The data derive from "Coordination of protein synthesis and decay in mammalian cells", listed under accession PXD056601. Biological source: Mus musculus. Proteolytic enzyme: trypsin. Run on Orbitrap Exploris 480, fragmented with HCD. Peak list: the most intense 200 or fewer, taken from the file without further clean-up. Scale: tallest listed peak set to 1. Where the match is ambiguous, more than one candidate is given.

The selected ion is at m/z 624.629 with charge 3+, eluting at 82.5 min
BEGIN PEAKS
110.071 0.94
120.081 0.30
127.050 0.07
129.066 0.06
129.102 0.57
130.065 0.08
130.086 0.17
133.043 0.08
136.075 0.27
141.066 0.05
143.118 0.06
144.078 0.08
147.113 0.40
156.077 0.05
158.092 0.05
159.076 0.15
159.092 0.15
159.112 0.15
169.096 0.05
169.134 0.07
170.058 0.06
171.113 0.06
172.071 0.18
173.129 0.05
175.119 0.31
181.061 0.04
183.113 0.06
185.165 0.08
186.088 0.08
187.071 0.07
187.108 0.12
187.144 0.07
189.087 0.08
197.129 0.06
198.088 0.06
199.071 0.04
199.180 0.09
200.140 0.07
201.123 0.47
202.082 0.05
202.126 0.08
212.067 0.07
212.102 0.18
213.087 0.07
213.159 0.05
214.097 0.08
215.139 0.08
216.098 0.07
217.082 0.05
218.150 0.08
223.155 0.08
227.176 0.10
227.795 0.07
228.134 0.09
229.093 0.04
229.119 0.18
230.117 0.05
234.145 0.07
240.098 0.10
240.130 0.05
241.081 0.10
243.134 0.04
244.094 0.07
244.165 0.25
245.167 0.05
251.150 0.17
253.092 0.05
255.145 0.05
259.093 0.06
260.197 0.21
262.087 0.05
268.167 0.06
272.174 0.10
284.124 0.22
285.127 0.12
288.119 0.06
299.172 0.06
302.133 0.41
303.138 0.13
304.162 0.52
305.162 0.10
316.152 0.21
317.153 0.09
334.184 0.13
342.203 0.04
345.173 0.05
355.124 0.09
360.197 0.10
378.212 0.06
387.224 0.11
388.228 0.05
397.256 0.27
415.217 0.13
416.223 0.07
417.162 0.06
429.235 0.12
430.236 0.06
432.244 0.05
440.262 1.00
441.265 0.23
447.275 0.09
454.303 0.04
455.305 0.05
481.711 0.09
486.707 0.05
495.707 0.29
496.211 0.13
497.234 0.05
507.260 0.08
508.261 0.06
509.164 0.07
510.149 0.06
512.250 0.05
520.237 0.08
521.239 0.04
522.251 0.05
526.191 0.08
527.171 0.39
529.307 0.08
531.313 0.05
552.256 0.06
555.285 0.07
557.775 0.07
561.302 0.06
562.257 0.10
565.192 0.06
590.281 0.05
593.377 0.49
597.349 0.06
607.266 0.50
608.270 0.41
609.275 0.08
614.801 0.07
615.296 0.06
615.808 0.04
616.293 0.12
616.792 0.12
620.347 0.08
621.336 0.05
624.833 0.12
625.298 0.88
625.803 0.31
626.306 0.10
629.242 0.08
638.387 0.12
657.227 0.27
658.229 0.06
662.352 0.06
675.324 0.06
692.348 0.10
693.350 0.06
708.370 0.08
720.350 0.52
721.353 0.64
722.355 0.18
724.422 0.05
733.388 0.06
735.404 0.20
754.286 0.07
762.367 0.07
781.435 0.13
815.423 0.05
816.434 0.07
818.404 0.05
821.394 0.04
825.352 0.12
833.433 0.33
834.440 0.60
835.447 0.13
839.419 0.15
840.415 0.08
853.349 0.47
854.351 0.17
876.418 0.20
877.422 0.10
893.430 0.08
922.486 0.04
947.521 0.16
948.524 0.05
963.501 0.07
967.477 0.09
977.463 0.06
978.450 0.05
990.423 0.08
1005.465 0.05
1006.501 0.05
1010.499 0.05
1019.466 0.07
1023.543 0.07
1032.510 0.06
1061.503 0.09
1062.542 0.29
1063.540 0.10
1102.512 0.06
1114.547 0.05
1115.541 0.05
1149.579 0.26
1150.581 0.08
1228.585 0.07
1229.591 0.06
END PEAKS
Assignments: 175.12 = y1 +R; 272.17 = y2 +P; 440.26 = y4 +PA; 555.29 = y5 +D; 692.35 = y6 +H; 839.42 = y7 +F; 967.48 = y8 +Q; 1114.55 = y9 +F; 557.78 = y9^2; 1228.59 = y10 +N; 614.80 = y10^2; 172.07 = b2 +NG; 229.09 = b3 +G; 158.09 = y1-NH3; 255.15 = y2-NH3; 675.32 = y6-NH3; 821.39 = y7-H2O; 212.07 = b3-NH3; 144.08 = a2; 110.07 = Imm-H; 120.08 = Imm-F; 441.27 = y4 isotope; 693.35 = y6 isotope; 840.42 = y7 isotope; 1115.54 = y9 isotope; 1229.59 = y10 isotope
Proposed peptide: NGGSNTLNFQFHDPAPR (very strong, 99%)
Modified residues: none | Calculated monoisotopic mass: 1870.8711 Da | Intensity explained: 16% | Cleavages seen: 11 of 16 | Taxon: Mus musculus
Apparently also in the isolation window: VSDLLLSTDER, charge 2, m/z 624.33; its peaks: 187.11 = b2; 302.13 = b3; 304.16 = y2; 415.22 = b4; 520.24 = y4; 607.27 = y5; 720.35 = y6; 833.43 = y7